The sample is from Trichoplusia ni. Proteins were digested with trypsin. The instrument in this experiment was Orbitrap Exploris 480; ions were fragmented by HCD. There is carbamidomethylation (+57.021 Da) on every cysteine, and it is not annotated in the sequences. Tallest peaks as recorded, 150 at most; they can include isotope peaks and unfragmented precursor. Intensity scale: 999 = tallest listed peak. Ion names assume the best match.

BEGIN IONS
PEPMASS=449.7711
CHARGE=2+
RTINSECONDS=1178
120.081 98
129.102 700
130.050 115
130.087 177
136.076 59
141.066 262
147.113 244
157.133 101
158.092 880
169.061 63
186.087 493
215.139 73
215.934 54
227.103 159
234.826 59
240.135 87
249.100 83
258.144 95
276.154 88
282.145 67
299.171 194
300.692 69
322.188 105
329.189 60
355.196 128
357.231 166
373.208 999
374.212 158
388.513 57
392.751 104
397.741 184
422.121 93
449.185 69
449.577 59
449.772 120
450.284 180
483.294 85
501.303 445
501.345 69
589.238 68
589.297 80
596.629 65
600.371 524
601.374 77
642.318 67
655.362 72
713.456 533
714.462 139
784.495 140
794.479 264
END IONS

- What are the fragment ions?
  147.113,y1
276.154,y2
373.208,y3
501.303,y4
600.371,y5
300.692,y5^2
713.456,y6
357.231,y6^2
784.495,y7
392.751,y7^2
186.087,b2
299.171,b3
129.102,y1-H2O
130.087,y1-NH3
258.144,y2-H2O
355.196,y3-H2O
483.294,y4-H2O
169.061,b2-NH3
282.145,b3-NH3
158.092,a2
449.772,prec^2
227.103,internal PE
374.212,y3 isotope
601.374,y5 isotope
714.462,y6 isotope

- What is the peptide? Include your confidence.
  NALVKPEK (prob. 99%)

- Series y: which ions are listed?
  y1, y2, y3, y4, y5, y6 and y7.